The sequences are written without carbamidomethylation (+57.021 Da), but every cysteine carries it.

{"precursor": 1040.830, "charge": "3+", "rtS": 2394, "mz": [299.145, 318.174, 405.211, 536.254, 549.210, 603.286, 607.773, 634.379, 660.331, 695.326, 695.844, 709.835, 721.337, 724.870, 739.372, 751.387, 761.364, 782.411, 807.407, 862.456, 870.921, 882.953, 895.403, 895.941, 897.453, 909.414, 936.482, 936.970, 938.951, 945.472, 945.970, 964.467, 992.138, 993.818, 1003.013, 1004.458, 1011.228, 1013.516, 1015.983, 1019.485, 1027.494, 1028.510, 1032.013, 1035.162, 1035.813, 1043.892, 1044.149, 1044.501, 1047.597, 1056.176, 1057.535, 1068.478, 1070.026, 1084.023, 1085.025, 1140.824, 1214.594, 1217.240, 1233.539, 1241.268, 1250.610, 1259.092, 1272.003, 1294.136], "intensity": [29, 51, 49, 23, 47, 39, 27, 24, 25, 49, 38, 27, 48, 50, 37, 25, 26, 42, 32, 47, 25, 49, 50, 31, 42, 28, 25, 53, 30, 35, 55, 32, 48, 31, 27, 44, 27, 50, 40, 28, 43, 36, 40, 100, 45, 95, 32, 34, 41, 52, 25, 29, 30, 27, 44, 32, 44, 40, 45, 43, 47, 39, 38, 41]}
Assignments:
1035.162 precursor-17^3
945.970 b18^2 13C
936.970 b18-17^2
318.174 y3
405.211 y4
603.286 b11^2
945.472 b18^2
807.407 y8
895.941 b17^2
1068.478 y11
607.773 y12-17^2
1084.023 b21^2
936.482 b18-18^2
536.254 y5
Best match: LKEQMASMTANIASLNSVYGGM(+15.99)LSAMSNKG (prob. 0.85); or other (prob. 0.15)
Monoisotopic mass: 3119.4760 Da
Intensity explained: 23%
Bond coverage: 9 of 29
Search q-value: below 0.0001
Protein: GldL (BB050_00768, A0A1G5KD82)
Stretches of unproven order: L1-N11, I12-S17, L23-A25, N28-G30

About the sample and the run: Species of origin: Flavobacterium sp. F52. Enzyme: trypsin. The measurements were made on Orbitrap Fusion.